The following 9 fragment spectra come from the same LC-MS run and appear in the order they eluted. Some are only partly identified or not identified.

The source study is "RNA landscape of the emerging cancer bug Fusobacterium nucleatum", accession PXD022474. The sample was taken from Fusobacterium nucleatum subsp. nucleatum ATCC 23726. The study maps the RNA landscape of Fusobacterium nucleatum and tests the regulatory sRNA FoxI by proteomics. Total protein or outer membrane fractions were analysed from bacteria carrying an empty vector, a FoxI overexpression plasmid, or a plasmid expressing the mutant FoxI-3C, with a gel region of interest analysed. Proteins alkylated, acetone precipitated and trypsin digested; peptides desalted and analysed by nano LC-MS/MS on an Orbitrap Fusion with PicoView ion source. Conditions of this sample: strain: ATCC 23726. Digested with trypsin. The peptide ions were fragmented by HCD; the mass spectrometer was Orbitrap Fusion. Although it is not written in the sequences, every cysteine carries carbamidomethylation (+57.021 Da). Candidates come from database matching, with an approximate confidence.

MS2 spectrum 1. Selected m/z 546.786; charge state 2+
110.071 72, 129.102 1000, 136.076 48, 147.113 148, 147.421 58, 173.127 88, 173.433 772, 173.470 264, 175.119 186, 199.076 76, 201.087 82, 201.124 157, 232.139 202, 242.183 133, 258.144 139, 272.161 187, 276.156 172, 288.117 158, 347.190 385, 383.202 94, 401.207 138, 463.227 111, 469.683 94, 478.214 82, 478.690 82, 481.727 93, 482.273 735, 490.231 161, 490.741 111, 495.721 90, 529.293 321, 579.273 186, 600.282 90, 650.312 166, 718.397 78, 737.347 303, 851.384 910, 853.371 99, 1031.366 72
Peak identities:
851.384 y8
737.347 y7
579.273 y5
175.119 y1
650.312 y6
242.183 b2
481.727 y9-17^2
Plausible peptides:
1. LKNSATTSDR (confidence 90%)
Modified residues: none
Calculated mass: 1091.5571 Da
Neutral mass: 1091.557 Da

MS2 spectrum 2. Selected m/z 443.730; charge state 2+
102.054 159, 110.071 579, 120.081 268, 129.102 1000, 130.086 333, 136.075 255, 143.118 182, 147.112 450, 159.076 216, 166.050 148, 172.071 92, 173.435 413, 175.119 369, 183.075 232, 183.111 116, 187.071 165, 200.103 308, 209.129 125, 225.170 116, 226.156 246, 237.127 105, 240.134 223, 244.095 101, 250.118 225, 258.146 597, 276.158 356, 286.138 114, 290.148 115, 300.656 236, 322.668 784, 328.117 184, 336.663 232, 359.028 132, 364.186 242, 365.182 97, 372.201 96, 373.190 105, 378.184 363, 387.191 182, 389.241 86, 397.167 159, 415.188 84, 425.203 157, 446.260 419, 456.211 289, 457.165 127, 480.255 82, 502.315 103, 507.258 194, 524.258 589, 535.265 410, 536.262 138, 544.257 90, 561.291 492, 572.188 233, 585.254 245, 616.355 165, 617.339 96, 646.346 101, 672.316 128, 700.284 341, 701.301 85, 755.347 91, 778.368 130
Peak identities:
129.102 y1-18
258.146 y2-18
147.112 y1
276.158 y2
130.086 y1-17
240.134 b2
102.054 immonium E
389.241 y3
Plausible peptides:
1. (pyro)-QKEEIEK (confidence 45%)
Neutral mass: 885.445 Da

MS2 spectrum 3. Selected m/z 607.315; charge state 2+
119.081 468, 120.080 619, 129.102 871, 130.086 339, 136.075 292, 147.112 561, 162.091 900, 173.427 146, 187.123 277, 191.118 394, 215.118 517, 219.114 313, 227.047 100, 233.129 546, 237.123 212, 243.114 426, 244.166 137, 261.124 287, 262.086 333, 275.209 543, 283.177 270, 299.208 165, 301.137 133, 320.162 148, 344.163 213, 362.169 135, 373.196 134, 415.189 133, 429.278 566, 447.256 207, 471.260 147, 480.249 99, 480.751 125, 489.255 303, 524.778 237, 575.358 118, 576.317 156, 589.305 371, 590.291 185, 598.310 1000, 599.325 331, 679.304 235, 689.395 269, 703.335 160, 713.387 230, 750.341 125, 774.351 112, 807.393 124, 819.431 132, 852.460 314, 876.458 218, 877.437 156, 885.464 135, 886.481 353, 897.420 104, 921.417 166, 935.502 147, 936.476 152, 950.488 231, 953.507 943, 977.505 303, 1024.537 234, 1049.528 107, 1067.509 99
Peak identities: no ion series assigned
Plausible peptides: no confident match
Neutral mass: 1212.615 Da

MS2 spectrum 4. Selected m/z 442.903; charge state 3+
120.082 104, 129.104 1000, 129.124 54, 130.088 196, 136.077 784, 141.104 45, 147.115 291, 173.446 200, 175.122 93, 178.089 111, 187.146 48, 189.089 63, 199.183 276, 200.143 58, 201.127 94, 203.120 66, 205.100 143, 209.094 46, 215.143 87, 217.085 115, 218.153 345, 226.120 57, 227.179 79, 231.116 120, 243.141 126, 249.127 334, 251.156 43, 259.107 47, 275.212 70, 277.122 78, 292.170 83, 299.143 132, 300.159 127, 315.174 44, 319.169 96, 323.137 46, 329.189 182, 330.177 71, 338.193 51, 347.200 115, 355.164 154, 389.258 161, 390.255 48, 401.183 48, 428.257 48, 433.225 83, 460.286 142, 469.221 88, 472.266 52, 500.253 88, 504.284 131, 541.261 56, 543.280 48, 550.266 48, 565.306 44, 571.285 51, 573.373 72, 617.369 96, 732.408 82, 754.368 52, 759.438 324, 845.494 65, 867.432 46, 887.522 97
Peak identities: no ion series assigned
Plausible peptides: not identified
Neutral mass: 1325.687 Da

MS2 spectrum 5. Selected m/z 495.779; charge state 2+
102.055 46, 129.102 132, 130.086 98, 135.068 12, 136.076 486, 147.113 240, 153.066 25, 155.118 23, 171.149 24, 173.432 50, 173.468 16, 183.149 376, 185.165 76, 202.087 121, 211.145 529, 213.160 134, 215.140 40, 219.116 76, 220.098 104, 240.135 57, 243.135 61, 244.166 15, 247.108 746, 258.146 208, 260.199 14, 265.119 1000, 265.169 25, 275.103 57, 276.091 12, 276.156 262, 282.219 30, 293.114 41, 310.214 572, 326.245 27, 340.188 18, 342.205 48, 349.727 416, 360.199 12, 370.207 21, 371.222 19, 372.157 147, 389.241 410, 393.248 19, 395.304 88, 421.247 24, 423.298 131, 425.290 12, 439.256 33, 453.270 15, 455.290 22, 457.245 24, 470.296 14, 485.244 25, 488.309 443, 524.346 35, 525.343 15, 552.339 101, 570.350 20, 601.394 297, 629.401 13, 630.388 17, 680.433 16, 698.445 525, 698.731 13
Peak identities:
265.119 a2
310.214 int. PLV
211.145 int. PL
698.445 y6
136.076 immonium Y
488.309 y4
349.727 y6^2
389.241 y3
183.149 int. PL-28
601.394 y5
276.156 y2
147.113 y1
258.146 y2-18
372.157 b3-18
213.160 int. LV
129.102 y1-18
423.298 int. PLVI
552.339 int. PLVIE
130.086 y1-17
185.165 int. LV-28
243.135 int. IE
275.103 b2-18
342.205 int. VIE
102.055 a1
293.114 b2
215.140 int. IE-28
326.245 int. LVI
485.244 b4-18
455.290 int. LVIE
680.433 y6-18
470.296 y4-18
Plausible peptides:
1. EYPLVIEK (confidence 95%)
Modified residues: none
Calculated mass: 989.5433 Da
Neutral mass: 989.543 Da

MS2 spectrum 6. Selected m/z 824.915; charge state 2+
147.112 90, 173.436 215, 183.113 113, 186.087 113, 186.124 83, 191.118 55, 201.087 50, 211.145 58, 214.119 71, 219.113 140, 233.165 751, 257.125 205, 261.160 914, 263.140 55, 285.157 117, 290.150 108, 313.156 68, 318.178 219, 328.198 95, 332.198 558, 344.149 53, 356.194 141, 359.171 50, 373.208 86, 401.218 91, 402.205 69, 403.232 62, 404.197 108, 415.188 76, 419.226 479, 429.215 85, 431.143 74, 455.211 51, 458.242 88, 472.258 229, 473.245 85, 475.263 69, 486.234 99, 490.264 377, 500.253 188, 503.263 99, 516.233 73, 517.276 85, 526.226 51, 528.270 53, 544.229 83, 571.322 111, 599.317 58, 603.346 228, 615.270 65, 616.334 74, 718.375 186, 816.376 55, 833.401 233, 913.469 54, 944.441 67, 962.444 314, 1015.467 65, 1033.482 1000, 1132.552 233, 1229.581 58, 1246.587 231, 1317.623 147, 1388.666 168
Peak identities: no ion series assigned
Plausible peptides: no peptide assigned
Neutral mass: 1647.815 Da

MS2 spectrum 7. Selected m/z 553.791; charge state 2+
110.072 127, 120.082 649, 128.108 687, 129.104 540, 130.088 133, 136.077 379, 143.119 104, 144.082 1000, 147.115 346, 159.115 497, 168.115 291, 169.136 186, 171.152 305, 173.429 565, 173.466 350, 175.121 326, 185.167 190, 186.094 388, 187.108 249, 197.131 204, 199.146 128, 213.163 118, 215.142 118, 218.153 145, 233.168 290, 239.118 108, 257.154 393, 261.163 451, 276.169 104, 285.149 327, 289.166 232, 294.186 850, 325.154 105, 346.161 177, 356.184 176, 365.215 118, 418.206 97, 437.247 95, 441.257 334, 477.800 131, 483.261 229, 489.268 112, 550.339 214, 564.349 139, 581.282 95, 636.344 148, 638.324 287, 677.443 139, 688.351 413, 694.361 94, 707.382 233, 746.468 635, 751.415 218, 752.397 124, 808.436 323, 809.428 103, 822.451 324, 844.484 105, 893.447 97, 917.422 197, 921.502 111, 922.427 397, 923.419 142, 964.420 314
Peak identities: no ion series assigned
Plausible peptides: unknown
Neutral mass: 1105.567 Da

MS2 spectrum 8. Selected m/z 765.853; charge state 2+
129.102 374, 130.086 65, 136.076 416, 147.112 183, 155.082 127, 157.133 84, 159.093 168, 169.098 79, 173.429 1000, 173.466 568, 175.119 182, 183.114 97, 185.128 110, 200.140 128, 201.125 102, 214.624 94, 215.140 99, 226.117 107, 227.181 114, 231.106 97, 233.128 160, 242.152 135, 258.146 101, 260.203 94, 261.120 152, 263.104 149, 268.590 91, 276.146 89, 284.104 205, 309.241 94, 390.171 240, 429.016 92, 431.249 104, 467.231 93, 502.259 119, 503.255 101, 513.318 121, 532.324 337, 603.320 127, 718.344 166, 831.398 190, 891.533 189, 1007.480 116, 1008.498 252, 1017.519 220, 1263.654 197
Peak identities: no ion series assigned
Plausible peptides: no peptide assigned
Neutral mass: 1529.691 Da

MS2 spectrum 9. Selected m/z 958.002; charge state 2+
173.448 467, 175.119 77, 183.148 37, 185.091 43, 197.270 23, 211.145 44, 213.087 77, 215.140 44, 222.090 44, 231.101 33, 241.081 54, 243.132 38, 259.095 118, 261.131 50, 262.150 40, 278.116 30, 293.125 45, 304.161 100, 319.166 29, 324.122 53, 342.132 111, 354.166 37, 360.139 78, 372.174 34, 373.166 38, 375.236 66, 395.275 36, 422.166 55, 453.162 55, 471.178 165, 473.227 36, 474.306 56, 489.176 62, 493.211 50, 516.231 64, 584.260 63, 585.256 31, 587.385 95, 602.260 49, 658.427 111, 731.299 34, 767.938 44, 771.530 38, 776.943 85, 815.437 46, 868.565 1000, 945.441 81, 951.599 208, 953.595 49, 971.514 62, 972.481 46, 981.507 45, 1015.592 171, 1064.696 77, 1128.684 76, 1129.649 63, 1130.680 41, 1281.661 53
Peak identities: no ion series assigned
Plausible peptides: no confident match
Neutral mass: 1913.989 Da